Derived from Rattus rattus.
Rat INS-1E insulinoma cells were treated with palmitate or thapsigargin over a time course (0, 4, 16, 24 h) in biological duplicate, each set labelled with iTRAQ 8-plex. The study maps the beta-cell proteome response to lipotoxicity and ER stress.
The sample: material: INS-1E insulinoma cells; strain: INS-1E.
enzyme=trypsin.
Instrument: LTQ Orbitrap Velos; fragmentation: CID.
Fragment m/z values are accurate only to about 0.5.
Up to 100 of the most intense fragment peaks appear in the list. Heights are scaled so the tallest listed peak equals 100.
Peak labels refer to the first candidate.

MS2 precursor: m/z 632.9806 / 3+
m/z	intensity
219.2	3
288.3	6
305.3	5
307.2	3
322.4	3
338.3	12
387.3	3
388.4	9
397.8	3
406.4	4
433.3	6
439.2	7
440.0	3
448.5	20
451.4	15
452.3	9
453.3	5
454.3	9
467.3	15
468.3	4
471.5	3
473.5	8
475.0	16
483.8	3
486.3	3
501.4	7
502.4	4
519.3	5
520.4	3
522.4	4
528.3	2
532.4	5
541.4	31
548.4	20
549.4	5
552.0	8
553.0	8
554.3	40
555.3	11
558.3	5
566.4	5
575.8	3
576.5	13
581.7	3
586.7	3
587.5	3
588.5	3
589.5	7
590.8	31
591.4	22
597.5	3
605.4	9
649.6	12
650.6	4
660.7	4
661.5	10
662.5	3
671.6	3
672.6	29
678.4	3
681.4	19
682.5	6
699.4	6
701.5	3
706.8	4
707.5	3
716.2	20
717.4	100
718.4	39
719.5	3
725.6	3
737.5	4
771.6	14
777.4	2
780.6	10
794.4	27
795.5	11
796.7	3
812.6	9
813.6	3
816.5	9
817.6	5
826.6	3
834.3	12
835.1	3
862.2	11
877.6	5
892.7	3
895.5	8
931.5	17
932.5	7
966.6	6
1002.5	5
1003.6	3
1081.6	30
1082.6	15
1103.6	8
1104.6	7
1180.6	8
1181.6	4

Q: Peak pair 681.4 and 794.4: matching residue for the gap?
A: Delta = 113.0; match: leucine or isoleucine (L/I) (residue mass 113.1).

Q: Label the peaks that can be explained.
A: y2 +YR at 338.3 | y3 +E at 467.3 | y4 +S at 554.3 | y5 +Y at 717.4 | y6 +V at 816.5 | y7 +D at 931.5 | y8 +A at 1002.5 | y9 +T at 1103.6 | b2 +[iTRAQ8plex]-FN at 566.4 | b3 +D at 681.4 | b4 +I at 794.4 | b5 +T at 895.5 | b5(2+) at 448.5 | b6 +A at 966.6 | b6(2+) at 483.8 | b7 +D at 1081.6 | b7(2+) at 541.4 | b8 +V at 1180.6 | b8(2+) at 590.8 | b9(2+) +Y at 672.6 | b10(2+) +S at 716.2 | b11(2+) +E at 780.6 | b12(2+) +Y at 862.2 | y5-18 at 699.4 | b2-18 at 548.4 | b5-18 at 877.6 | b6-18(2+) at 475.0 | b11-18(2+) at 771.6 | y3 13C at 468.3 | y4 13C at 555.3 | b3 13C at 682.5 | y5 13C at 718.4 | b4 13C at 795.5 | y6 13C at 817.6 | y7 13C at 932.5 | y8 13C at 1003.6 | b7 13C at 1082.6 | y9 13C at 1104.6 | b8 13C at 1181.6

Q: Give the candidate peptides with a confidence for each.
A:
1. [iTRAQ8plex]-FNDITADVYSEYR: 99%